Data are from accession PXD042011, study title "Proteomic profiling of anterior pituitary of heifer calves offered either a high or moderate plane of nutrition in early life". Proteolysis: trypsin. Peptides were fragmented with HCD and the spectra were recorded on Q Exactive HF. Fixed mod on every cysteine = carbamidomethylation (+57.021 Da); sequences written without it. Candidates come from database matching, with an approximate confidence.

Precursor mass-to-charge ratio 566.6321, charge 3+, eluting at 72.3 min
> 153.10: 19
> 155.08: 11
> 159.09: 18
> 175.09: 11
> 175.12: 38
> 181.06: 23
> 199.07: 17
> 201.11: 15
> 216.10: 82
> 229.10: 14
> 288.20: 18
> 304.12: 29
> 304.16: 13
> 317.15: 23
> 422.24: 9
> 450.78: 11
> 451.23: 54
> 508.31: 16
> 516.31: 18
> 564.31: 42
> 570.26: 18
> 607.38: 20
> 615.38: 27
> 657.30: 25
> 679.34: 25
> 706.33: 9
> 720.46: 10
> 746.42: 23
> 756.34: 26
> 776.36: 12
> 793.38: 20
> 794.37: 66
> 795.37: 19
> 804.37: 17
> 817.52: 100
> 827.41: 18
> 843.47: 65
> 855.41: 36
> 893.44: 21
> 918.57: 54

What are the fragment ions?
175.12 [y1]; 288.20 [y2]; 516.31 [y4]; 615.38 [y5]; 746.42 [y6]; 843.47 [y7]; 422.24 [y7(2+)]; 570.26 [b5]; 756.34 [b6]; 855.41 [b7]; 827.41 [a7]; 159.09 [immonium W]

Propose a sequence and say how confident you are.
SPNRDWVPMVVELR
Chance of being right: 0.99
Next best: none found
Further peaks fit a co-eluting peptide: SQTPLVTLFK/2 at m/z 567.33, with 216.10 [b2]; 317.15 [b3]; 508.31 [y4]; 607.38 [y5]; 720.46 [y6]; 817.52 [y7]; 918.57 [y8]